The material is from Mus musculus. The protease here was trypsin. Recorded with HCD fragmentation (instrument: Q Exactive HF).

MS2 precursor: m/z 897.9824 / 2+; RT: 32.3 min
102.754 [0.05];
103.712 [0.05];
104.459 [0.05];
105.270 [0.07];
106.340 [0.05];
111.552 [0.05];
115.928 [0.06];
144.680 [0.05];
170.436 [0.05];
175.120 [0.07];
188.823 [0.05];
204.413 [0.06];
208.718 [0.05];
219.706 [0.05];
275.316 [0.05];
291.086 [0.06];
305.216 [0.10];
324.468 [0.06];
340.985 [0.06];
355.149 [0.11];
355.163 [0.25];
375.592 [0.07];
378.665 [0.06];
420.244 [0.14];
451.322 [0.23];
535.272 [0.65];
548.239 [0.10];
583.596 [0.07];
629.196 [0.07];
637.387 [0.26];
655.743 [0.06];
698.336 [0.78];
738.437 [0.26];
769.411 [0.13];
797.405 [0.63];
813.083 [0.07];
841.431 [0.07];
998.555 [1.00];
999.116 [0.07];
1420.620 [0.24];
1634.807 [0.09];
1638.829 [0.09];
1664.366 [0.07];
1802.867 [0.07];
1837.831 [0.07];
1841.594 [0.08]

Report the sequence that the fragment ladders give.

The 2+ precursor ion, m/z 897.9824, has neutral mass 1793.950 Da.

Start at 19.018 (water plus a proton) and follow the y series from the C-terminus:
y1 451.322: +432.304 = K(+304.21)
y? 637.387: +186.065 = a mass that would fit W, or A + D, or E + G
y? 738.437: +101.050 = T
y? 998.555: +260.118 = a mass that would fit L/I + M(+15.99), or P + Y
Remainder from the last y ion to MH+: 796.40 = a gap, not read here

Start at 1.007 (a proton) and follow the b series from the N-terminus:
b1 420.244: +419.237 = D with the terminal +304.21
b2 535.272: +115.028 = D
b3 698.336: +163.064 = Y
b4 797.405: +99.069 = V

From these steps alone: [TMTpro]-DDYV[260.118 Da]T[186.065 Da]K[TMTpro].

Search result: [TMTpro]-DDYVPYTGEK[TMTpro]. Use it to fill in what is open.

260.118: PY, 260.116 by calculation
186.065: GE, 186.064 by calculation
Its calculated mass is 1793.933 Da, and the precursor gives 1793.950.

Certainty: 99%
Peak labels: y1 +K[TMTpro] at 451.322 | y3 +GE at 637.387 | y4 +T at 738.437 | y6 +PY at 998.555 | b1 +[TMTpro]-D at 420.244 | b2 +D at 535.272 | b3 +Y at 698.336 | b4 +V at 797.405 | a4 at 769.411 | int PYTGE at 548.239 | intact tag at 305.216